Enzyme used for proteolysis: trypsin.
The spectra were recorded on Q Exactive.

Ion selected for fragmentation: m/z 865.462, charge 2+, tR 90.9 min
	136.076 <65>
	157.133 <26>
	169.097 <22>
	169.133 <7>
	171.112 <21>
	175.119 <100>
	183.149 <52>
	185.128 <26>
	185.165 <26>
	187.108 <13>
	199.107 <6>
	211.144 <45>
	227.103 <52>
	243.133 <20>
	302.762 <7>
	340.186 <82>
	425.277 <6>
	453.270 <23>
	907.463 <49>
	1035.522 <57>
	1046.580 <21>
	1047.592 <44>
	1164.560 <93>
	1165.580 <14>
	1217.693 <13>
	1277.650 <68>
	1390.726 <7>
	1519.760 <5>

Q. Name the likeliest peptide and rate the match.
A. LPELLEQFEANVTAR
P(correct): 0.99

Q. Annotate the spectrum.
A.
ion	m/z
y1	175.119
y10	1164.560
b3	340.186
y11	1277.650
y9	1035.522
PE internal	227.103
a2	183.149
y8	907.463
b2	211.144
b4	453.270
EL internal	243.133
y12	1390.726
a4	425.277
PE-CO internal	199.107
y13	1519.760